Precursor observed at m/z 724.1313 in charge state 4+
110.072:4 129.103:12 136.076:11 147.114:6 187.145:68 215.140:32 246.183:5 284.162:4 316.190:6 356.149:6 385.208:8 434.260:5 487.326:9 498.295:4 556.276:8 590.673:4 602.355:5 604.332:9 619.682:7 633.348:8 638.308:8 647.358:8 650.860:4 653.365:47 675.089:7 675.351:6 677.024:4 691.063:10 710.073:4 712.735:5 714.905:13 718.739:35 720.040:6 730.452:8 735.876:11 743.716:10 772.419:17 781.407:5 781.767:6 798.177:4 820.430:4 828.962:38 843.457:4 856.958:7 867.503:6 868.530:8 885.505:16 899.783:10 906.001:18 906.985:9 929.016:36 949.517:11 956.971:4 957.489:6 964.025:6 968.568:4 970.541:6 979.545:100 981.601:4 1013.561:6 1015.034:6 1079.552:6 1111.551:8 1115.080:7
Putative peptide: GVEEKLLVLPDETPVYPGHGESTTIGR
How sure: tentative, 60%
Next best: other (tentative, 40%)
Peaks accounted for:
m/z 820.430: y8+
m/z 957.489: y9+
m/z 1111.551: y11+
m/z 556.276: y11++
m/z 735.876: y14++
m/z 956.971: y18++
m/z 638.308: y18+++
m/z 868.530: b8+
m/z 981.601: b9+
m/z 653.365: b12-NH3++
m/z 129.103: a2+
m/z 110.072: imm. H
m/z 136.076: imm. Y
Further peaks fit a co-eluting peptide: TLTSLIDKFNATHKDIQVK (3+), giving y1+ 147.114, b2+ 215.140, y2+ 246.183, b3+ 316.190, y4+ 487.326, y5+ 602.355, y6+ 730.452

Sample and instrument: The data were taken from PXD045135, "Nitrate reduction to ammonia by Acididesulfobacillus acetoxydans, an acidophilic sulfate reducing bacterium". Origin (species): Acididesulfobacillus acetoxydans. Digestion was done with trypsin. Setup: Orbitrap Exploris 480, HCD.